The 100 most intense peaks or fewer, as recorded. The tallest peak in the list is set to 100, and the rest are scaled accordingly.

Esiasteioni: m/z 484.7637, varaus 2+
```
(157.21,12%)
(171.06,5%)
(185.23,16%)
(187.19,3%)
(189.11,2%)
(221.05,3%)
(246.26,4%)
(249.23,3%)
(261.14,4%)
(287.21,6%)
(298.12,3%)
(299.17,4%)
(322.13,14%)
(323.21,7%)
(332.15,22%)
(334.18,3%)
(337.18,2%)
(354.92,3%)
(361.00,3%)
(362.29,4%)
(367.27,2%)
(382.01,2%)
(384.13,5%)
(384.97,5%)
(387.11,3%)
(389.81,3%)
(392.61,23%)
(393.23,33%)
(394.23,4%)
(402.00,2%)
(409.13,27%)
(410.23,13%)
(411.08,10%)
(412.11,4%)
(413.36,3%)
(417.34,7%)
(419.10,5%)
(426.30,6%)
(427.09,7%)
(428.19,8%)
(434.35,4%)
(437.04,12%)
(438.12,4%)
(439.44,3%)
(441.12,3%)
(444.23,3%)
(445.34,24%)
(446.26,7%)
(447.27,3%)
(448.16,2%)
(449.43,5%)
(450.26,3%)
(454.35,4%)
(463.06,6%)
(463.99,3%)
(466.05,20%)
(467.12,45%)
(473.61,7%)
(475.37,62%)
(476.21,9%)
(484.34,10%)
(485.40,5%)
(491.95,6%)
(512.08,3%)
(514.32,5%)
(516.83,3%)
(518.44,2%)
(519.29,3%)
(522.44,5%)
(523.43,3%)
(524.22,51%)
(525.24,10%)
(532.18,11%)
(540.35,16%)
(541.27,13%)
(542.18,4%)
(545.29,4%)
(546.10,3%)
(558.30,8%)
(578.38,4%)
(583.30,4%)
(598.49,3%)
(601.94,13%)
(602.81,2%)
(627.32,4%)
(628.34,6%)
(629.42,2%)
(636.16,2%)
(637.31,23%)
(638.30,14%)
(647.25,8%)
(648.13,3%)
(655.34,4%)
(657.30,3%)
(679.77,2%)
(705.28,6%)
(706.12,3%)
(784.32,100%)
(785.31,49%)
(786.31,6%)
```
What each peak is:
m/z 784.32: y6+
m/z 475.37: precursor-H2O++
m/z 524.22: y4+
m/z 785.31: y6+ isotope
m/z 445.34: b4+
m/z 392.61: y6++
m/z 637.31: y5+
m/z 332.15: b3+
m/z 185.23: b2+
m/z 322.13: y2+
m/z 437.04: y3+
m/z 157.21: a2+ or y1-H2O+
m/z 532.18: b5+
m/z 525.24: y4+ isotope
m/z 647.25: b6+
m/z 446.26: b4+ isotope
m/z 438.12: y3+ isotope
m/z 648.13: b6+ isotope
Assignment: AIFLSDFR (confidence 99%)
Elemental formula: C46H69N11O12; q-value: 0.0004; Taxon: Ceratopteris richardii

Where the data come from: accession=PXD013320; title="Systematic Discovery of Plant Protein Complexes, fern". The sample was taken from Ceratopteris richardii. Conditions of this sample: run type: fraction series; material: frond extract; extract: native extract, size exclusion chromatography. Digest: trypsin. Tandem mass spectra were obtained on Orbitrap Fusion. Fragment m/z values are accurate only to about 0.5.